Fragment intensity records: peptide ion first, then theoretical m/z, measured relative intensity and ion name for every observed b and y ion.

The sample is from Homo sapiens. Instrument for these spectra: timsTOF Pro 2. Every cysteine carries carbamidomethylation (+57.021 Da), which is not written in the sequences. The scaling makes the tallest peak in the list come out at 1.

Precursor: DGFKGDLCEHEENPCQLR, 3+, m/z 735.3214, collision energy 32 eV
505.241:0.514 "b5"
580.245:0.657 "b10^2+"
620.267:0.743 "b6"
644.767:0.157 "b11^2+"
673.345:1.000 "y5"
709.288:0.571 "b12^2+"
733.352:0.343 "b7"
736.306:0.800 "y11^2+"
766.310:0.343 "b13^2+"
787.388:0.157 "y6"
792.848:0.643 "y12^2+"
850.362:0.343 "y13^2+"
878.872:0.357 "y14^2+"
916.431:0.157 "y7"
942.920:0.371 "y15^2+"
1022.425:0.671 "b9"
1045.473:0.614 "y8"

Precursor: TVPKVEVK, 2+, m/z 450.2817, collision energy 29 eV
201.123:0.225 "b2"
375.224:0.442 "y3"
474.292:0.255 "y4"
525.340:0.113 "b5"
602.387:0.714 "y5"
654.382:0.342 "b6"
699.440:1.000 "y6"
753.451:0.160 "b7"

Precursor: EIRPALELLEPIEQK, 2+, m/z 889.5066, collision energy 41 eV
399.235:0.970 "b3"
404.214:0.545 "y3"
614.351:0.833 "y5"
680.409:0.227 "b6"
743.393:0.515 "y6"
809.452:0.151 "b7"
856.477:0.758 "y7"
922.536:0.439 "b8"
969.562:1.000 "y8"
1035.620:0.712 "b9"
1098.604:0.151 "y9"
1164.662:0.818 "b10"
1261.715:0.212 "b11"
1374.799:0.924 "b12"
1379.778:0.167 "y12"
1503.842:0.364 "b13"